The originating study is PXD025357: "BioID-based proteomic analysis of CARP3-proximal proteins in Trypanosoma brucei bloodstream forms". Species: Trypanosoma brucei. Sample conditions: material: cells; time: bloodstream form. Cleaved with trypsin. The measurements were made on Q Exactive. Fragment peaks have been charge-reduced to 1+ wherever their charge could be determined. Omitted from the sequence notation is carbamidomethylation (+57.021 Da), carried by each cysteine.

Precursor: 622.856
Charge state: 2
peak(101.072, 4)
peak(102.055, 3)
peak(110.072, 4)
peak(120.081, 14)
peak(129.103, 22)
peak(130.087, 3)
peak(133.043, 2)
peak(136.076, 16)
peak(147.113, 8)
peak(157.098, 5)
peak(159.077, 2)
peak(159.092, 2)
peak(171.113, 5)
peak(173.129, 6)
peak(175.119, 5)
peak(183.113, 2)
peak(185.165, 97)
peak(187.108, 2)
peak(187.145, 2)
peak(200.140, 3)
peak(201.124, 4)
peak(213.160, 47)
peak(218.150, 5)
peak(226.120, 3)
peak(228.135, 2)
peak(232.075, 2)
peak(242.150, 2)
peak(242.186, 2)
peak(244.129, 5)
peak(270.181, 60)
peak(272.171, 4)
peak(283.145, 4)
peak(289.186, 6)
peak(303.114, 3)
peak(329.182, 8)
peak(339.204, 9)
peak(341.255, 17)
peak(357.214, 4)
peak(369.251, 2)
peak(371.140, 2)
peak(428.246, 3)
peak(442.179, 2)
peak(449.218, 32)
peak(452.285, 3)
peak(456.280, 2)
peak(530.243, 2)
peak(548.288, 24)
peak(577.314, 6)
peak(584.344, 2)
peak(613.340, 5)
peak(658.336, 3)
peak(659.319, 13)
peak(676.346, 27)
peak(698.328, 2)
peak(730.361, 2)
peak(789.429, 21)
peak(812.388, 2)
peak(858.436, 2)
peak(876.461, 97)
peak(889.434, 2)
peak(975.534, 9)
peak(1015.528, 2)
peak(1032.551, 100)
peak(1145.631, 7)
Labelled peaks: 101.072 imm(Q), 129.103 y(1)-H2O, 130.087 y(1)-NH3, 133.043 imm(C(cam)), 147.113 y(1), 157.098 GV internal, 171.113 LG internal, 185.165 a(2), 187.108 VS internal, 200.140 y(2)-H2O, 201.124 y(2)-NH3, 213.160 b(2), 218.150 y(2), 226.120 GVS-H2O internal, 228.135 QV internal, 232.075 CA internal, 242.150 IQ internal, 242.186 a(3), 244.129 GVS internal, 270.181 b(3), 289.186 y(3), 303.114 CAA internal, 329.182 SIQ internal, 341.255 a(4), 357.214 LGVS internal, 369.251 b(4), 449.218 y(4), 456.280 b(5), 548.288 y(5), 659.319 y(6)-NH3, 676.346 y(6), 789.429 y(7), 876.461 y(8), 975.534 y(9), 1015.528 y(10)-NH3, 1032.551 y(10), 1145.631 y(11)
Match: VLGVSIQVCAAK [0.99]
PTMs: only the fixed ones
Monoisotopic mass: 1243.6958 Da
Bond coverage: 11 of 11
Order not fixed by the main ion series: none